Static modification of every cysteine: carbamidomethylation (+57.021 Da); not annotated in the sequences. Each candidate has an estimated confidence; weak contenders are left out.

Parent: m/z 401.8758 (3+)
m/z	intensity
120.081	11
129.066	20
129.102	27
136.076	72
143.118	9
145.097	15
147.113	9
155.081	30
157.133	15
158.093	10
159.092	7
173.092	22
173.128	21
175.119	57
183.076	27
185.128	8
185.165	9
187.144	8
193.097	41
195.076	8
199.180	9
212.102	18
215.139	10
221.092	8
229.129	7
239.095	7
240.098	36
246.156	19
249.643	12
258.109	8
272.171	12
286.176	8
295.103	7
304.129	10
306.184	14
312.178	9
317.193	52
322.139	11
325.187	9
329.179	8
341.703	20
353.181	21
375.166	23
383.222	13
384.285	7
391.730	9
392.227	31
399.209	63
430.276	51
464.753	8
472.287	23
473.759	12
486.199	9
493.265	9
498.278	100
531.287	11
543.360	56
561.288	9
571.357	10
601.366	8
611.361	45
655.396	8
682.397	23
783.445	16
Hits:
#1 EAGYTAIVSHR 0.99
Monoisotopic mass: 1202.6044 Da | Precursor error: +1.0 ppm | Intensity explained: 57% | Neutral mass: 1202.606 Da | Residues whose order the peaks leave open: E1-G3
Explained peaks: y1 (175.119), y2 (312.178), y3 (399.209), y4 (498.278), y4 2+ (249.643), y5 (611.361), y5 2+ (306.184), y6 (682.397), y6 2+ (341.703), y7 (783.445), y7 2+ (392.227), y8 2+ (473.759), b3 (258.109), y1-NH3 (158.093), y7-H2O 2+ (383.222), y8-H2O 2+ (464.753), y9-H2O 2+ (493.265), b2-H2O (183.076), b3-H2O (240.098), a2 (173.092), internal AG (129.066), internal AI-CO (157.133), internal AI (185.128), internal GY-CO (193.097), internal GY (221.092), internal TAI (286.176), internal GYT-H2O (304.129), internal GYT (322.139), imm(Y) (136.076)

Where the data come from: Digest: trypsin. Spectra were acquired on Q Exactive HF.